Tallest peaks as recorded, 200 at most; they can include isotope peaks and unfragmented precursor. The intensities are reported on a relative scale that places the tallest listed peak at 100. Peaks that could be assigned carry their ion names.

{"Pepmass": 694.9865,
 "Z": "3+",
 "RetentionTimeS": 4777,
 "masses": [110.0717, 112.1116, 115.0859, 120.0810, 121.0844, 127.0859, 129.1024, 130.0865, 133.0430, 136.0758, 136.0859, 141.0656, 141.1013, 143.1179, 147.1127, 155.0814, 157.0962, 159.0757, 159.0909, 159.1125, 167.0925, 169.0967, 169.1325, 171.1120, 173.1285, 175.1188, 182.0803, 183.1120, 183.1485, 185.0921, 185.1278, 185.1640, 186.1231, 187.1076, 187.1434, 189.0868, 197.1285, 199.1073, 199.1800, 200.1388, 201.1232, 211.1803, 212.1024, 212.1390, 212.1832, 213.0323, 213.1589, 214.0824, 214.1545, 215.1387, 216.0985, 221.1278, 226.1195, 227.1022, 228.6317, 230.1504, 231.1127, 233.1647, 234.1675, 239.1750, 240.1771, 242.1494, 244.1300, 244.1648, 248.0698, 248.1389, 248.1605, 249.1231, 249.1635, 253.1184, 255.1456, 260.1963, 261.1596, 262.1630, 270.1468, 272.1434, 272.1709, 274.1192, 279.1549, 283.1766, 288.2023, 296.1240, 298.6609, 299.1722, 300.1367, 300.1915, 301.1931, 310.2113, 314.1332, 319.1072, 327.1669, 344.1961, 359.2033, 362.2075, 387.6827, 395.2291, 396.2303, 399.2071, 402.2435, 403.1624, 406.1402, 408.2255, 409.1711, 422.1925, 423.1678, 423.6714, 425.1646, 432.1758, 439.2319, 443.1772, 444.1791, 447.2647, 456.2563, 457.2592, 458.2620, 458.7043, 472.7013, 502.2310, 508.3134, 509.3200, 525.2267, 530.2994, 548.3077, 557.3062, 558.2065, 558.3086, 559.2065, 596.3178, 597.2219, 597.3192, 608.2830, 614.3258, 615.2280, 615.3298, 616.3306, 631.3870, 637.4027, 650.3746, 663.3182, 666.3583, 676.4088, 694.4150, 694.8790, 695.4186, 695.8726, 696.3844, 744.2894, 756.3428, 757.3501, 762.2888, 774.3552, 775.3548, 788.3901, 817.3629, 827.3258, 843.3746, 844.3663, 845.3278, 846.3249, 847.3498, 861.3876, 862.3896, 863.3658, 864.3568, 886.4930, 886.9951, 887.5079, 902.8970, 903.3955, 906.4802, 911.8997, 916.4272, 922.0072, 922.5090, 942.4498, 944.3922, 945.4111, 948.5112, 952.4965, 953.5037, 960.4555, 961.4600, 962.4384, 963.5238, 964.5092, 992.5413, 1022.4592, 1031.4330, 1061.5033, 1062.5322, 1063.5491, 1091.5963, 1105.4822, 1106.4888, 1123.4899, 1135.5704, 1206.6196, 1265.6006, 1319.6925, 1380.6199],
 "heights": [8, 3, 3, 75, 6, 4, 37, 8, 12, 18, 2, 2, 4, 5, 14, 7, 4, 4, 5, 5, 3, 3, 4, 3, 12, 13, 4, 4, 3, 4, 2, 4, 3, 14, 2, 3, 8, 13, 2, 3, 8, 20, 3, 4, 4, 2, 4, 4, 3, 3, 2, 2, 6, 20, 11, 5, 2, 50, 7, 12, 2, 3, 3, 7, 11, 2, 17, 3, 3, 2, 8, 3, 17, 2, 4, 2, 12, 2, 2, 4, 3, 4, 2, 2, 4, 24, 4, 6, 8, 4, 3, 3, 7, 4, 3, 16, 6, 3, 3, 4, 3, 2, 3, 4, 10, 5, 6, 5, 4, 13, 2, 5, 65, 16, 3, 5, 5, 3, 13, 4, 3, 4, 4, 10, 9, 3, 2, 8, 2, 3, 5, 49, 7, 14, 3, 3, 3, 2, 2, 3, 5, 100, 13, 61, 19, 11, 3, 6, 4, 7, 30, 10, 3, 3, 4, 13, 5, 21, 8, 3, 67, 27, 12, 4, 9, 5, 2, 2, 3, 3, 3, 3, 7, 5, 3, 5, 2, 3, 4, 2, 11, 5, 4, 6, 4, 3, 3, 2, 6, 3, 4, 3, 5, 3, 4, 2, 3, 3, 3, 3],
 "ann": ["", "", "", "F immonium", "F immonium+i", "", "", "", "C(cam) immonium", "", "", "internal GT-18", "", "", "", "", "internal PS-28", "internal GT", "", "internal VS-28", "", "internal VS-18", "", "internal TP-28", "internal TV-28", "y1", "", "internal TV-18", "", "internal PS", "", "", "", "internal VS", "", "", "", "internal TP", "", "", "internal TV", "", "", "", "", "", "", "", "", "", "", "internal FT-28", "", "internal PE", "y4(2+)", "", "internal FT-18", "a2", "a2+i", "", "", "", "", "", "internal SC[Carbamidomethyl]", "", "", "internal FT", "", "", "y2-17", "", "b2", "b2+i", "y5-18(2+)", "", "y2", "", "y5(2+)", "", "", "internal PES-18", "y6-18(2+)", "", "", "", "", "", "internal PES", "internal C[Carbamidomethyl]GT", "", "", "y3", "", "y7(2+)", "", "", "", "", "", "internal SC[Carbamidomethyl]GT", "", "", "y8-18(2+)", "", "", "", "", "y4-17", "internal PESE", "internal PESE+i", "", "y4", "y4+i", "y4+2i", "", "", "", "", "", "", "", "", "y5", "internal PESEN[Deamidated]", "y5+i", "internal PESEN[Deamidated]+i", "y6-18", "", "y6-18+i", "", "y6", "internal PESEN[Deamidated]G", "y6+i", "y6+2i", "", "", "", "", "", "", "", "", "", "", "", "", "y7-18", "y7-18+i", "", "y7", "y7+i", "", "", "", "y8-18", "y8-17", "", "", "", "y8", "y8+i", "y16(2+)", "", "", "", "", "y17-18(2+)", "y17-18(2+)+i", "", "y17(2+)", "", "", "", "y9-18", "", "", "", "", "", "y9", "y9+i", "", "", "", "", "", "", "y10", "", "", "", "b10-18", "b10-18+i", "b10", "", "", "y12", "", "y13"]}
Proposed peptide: FLPESEN[Deamidated]GFTVSC[Carbamidomethyl]GTPSPR (confidence 90%)
Modifications: deamidation on N7 and carbamidomethylation on C13 | Elemental formula: C90H135N23O32S | Monoisotopic mass: 2081.9364 Da | Precursor error: +0.6 ppm | Cleavages seen: 14 of 18 | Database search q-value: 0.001 | Protein's organism: Homo sapiens | Precursor neutral mass: 2081.938 Da | Order not fixed by the main ion series: F1-L2, E4-E6, G8-F9

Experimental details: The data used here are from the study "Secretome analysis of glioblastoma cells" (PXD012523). Derived from Homo sapiens. Recorded for this sample: strain: LN308 glioblastoma cell line; material: conditioned medium (secretome); medium: serum-free DMEM; extract: ethanol-precipitated proteins, tryptic digest. Proteolysis: trypsin. Which instrument and fragmentation? Q Exactive and HCD.